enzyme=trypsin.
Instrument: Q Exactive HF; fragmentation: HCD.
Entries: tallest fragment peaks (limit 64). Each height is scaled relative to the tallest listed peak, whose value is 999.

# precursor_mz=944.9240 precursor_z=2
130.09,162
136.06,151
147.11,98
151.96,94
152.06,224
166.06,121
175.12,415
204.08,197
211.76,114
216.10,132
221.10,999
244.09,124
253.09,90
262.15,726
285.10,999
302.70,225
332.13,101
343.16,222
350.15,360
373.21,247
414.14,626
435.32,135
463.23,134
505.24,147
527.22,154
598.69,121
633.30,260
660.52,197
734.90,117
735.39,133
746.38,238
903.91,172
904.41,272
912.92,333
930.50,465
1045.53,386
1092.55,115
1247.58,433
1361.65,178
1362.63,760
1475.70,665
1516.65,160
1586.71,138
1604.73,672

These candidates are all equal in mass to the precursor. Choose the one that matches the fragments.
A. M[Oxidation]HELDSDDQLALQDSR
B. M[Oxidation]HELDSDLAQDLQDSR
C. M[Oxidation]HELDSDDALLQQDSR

C, that is, M[Oxidation]HELDSDDALLQQDSR. b and y ion matches: 12 for A, 11 for B and 14 for C.

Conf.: confident
Identified fragments: {"175.12": "y1", "262.15": "y2", "505.24": "y4", "633.30": "y5", "746.38": "y6", "930.50": "y8", "1045.53": "y9", "1247.58": "y11", "1362.63": "y12", "1475.70": "y13", "1604.73": "y14", "285.10": "b2", "414.14": "b3", "527.22": "b4", "1586.71": "y14-H2O", "221.10": "b2-CH4SO", "350.15": "b3-CH4SO", "463.23": "b4-CH4SO", "912.92": "prec-CH4SO^2", "216.10": "QD-CO internal", "244.09": "QD internal"}